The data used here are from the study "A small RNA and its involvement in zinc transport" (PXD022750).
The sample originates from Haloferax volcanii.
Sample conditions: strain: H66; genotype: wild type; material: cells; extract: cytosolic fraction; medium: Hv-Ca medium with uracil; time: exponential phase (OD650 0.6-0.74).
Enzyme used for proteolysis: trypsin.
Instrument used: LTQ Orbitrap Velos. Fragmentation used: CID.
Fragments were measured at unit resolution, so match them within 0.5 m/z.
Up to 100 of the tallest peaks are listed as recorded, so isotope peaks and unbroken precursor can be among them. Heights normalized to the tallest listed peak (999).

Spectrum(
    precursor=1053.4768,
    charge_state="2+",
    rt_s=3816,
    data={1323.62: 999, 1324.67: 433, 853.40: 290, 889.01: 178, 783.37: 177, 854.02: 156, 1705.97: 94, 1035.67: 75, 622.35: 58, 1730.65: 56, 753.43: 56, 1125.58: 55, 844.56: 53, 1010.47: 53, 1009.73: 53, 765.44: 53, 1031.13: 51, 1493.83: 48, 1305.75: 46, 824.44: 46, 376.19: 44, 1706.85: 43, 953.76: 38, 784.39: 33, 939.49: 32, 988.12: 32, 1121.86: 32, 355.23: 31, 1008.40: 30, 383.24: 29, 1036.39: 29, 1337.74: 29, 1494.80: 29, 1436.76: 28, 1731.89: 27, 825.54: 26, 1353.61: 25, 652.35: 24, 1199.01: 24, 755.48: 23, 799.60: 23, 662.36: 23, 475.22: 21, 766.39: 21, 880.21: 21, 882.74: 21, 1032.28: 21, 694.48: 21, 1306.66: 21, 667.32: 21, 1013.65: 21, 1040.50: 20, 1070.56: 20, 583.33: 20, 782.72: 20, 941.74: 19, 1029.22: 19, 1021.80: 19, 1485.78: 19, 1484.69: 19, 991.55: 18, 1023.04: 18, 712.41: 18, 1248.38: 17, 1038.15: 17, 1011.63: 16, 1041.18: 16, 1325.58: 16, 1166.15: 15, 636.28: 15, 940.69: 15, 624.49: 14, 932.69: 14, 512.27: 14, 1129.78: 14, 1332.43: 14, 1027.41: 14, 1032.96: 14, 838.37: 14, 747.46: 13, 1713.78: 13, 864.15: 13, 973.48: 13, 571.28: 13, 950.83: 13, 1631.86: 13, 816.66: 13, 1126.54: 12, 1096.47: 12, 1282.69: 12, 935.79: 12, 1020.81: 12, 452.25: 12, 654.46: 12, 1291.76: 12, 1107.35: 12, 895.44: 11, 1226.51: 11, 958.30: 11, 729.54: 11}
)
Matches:
1) EAEAPDGLPTDADAMFVGGSR	secure
Modified residues: none
Chemical formula: C88H136N24O34S
Precursor mass error: +0.9 ppm
Share of listed intensity explained: 67%
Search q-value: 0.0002
Organism: Haloferax volcanii
Observed mass: 2104.939 Da
Residues whose order the peaks leave open: E1-E3, P5-D6, P9-T10, G18-R21
Fragment ions:
  1323.62 y13
  1324.67 y13 isotope
  853.40 y17++
  889.01 y18++
  783.37 b8
  1705.97 y17
  622.35 y6
  1730.65 b17
  753.43 y7
  1125.58 y11
  1010.47 y10
  765.44 b8-H2O
  1493.83 y15
  1305.75 y13-H2O
  824.44 y8
  376.19 y4
  1706.85 y17 isotope
  784.39 b8 isotope
  939.49 y9
  383.24 b4-H2O
  1494.80 y15 isotope
  1436.76 y14
  825.54 y8 isotope
  1353.61 b14
  652.35 b7-H2O
  755.48 a8
  662.36 y13++
  475.22 y5
  1011.63 y10 isotope
  940.69 y9 isotope
  1126.54 y11 isotope